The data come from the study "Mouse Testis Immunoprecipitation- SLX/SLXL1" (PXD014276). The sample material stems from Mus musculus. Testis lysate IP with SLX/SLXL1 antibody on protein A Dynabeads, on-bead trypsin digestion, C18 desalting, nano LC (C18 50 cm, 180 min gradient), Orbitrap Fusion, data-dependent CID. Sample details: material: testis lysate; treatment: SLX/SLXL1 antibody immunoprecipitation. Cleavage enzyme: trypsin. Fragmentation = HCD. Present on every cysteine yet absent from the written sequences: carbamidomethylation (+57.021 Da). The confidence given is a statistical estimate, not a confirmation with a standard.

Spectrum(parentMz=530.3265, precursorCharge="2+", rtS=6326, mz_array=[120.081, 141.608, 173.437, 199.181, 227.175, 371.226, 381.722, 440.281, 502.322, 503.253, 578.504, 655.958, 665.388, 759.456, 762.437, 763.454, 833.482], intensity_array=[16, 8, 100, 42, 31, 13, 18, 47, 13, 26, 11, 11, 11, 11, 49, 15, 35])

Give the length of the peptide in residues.
The peptide is 9 residues long.

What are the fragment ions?
502.322 y4, 665.388 y5 +Y, 762.437 y6 +P, 381.722 y6(2+), 833.482 y7 +A, 227.175 b2 +IL, 371.226 y3-18, 199.181 a2, 503.253 int(PYLE)

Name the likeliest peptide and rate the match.
ILAPYLEIK (prob. 0.99)

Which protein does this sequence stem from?
THO complex subunit 1 (Thoc1, Q8R3N6), residues 587 to 595.